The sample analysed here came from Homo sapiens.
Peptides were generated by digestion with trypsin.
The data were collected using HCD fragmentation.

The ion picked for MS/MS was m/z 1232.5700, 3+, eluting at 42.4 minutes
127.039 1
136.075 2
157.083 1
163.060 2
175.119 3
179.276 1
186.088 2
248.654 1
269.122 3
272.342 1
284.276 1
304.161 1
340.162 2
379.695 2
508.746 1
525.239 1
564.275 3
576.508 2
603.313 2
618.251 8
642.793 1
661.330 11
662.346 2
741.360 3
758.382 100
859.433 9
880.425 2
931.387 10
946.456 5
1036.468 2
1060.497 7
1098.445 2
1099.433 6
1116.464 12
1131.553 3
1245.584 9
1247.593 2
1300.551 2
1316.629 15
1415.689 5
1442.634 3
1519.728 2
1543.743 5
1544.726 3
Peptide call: GQPGNAYDGAGQPSAAYLSMSQGAVANANSTPPPYER at M+1 (90%)
Mods: none | Molecular formula: C157H236N46O56S | Theoretical neutral mass: 3693.6754 Da | From protein: RNA-binding protein 14 (RBM14, Q96PK6) | Observed mass: 3694.688 Da (M+1 peak) | Residues the ladder does not order: G1-Q2, P3-G4, N5-A6, Y7-A10, G11-Q12, P13-S14, Y17-Q22, G23-A24, P34-Y35
Peak annotations: 136.075 imm Y; 175.119 y1; 186.088 b2; 269.122 int PGN; 304.161 y2; 340.162 b4; 379.695 y6^2; 525.239 b6; 564.275 y4; 603.313 int PSAAYL; 618.251 int PGNAYD; 661.330 y5; 741.360 y6-17; 758.382 y6; 859.433 y7; 931.387 b10; 946.456 y8; 1060.497 y9; 1098.445 b12-18; 1099.433 b12-17; 1116.464 b12; 1131.553 y10; 1245.584 y11; 1300.551 b14; 1316.629 y12; 1415.689 y13; 1442.634 b16; 1543.743 y15